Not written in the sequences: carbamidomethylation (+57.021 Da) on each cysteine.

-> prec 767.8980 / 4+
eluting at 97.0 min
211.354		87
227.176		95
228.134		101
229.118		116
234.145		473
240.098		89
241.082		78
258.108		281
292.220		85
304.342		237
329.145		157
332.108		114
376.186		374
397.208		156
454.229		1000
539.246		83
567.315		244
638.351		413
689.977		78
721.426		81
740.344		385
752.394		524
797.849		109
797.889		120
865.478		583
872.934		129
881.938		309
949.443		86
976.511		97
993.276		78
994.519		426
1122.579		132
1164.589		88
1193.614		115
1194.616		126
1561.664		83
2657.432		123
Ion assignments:
m/z 234.145: y2 +SK
m/z 397.208: y3 +Y
m/z 454.229: y4 +G
m/z 567.315: y5 +L
m/z 638.351: y6 +A
m/z 752.394: y7 +N
m/z 865.478: y8 +L
m/z 994.519: y9 +E
m/z 1122.579: y10 +Q
m/z 1193.614: y11 +A
m/z 332.108: b3 +ESD
m/z 740.344: b13^2+
m/z 881.938: b16^2+ +IVA
m/z 976.511: y9-18
m/z 872.934: b16-18^2+
m/z 228.134: internal-LN
m/z 229.118: internal-DL
m/z 240.098: internal-EQ-18
m/z 258.108: internal-EQ
m/z 329.145: internal-AQE
m/z 1194.616: y11 iso1
Candidate peptides:
1) ESDLAAHQDRVEQIVAIAQELNALGYSK, 0.90
Mods: none | Molecular formula: C132H214N38O46 | Monoisotopic mass: 3067.5574 Da | Bond coverage: 13 of 27 | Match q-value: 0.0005 | Stretches of unproven order: E1-D3, L4-Q13, I14-A16, S27-K28

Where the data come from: The protease used was trypsin. Instrument: Q Exactive.